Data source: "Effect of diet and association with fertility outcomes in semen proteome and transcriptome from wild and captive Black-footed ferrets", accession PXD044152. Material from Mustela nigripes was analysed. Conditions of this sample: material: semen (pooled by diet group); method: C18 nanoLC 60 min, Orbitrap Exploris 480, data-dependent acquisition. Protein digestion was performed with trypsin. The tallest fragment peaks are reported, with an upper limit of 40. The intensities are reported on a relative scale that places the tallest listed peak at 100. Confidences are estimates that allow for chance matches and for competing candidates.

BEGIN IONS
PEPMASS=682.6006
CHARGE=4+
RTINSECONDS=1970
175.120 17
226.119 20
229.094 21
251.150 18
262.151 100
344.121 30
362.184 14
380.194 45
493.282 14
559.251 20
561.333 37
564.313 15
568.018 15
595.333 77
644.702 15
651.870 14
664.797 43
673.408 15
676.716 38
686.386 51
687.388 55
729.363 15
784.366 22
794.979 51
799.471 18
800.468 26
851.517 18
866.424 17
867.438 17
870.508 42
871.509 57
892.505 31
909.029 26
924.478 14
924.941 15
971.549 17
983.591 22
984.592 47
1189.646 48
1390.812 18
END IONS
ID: SPNPYPQPSAGSELIPILHHSSVSGR
Reliability: 90%
Mods: none
Chemical formula: C120H187N35O38
Theoretical neutral mass: 2726.3776 Da
Mass error: -1.6 ppm
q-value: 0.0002
Neutral mass: 2726.373 Da
Peak identities: {"y11++": 595.333, "y11": 1189.646, "b7": 784.366, "b5": 559.251, "y8": 866.424, "y1": 175.120, "y7": 729.363, "y12++": 651.870}
Likely interfering peptide: ELHLAIPAEITR [z=2] - b3 380.194, b4 493.282, b5 564.313, y6 686.386, y7 799.471, y8 870.508, y9 983.591